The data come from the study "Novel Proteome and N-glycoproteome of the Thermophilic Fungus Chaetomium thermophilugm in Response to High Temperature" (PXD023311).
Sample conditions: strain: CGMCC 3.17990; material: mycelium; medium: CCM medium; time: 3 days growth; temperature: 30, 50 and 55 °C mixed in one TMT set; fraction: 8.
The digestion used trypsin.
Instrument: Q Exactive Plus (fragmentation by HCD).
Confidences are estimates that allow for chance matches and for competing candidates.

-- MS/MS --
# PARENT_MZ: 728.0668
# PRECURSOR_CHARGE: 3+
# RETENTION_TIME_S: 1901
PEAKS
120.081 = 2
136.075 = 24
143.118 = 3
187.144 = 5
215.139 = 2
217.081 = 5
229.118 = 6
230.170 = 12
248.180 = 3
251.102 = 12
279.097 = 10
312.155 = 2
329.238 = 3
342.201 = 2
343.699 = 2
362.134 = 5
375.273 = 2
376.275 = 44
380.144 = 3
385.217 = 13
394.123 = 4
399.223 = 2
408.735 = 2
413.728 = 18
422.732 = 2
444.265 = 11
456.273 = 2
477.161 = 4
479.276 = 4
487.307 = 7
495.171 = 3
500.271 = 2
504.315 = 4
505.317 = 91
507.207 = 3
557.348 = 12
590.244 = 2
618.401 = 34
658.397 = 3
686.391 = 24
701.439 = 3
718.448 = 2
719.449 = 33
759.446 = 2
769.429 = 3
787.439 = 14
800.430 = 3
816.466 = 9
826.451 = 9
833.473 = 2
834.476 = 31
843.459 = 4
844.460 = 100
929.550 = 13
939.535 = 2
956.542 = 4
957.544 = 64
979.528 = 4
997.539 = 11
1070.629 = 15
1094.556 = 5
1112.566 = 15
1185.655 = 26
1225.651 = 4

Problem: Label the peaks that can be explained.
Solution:
  136.075 immonium Y
  187.144 internal TL-28
  215.139 internal TL
  217.081 internal DT
  229.118 internal DL
  230.170 intact tag
  251.102 internal DY-28
  279.097 internal DY
  329.238 b1
  342.201 internal IID
  362.134 internal YDT-18
  376.275 y1
  380.144 internal YDT
  394.123 internal DYD
  399.223 internal GIID
  408.735 y5-18^2+
  444.265 b2
  487.307 y2-18
  495.171 internal DYDT
  505.317 y2
  507.207 internal IDYD
  557.348 b3
  618.401 y3
  658.397 a4
  686.391 b4
  701.439 y4-18
  719.449 y4
  759.446 a5
  769.429 b5-18
  787.439 b5
  816.466 y5-18
  826.451 b6-18
  834.476 y5
  844.460 b6
  929.550 a7
  939.535 b7-18
  957.544 b7
  979.528 y6-18
  997.539 y6
  1070.629 b8
  1094.556 y7-18
  1112.566 y7
  1185.655 b9
  1225.651 y8

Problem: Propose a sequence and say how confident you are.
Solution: (+229.16)-VDLETGIIDYDTLEK(+229.16)
Probability correct: 0.99
Runners-up: -

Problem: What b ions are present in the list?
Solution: b1, b2, b3, b4, b5, b6, b7, b8 and b9.

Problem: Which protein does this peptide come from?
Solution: Serine hydroxymethyltransferase (CTHT_0016310, G0S282, Chaetomium thermophilum), residues 173 to 187.

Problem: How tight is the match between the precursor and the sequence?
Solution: The theoretical m/z is 728.0680, which gives an error of -1.7 ppm.

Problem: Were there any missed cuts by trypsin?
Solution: None.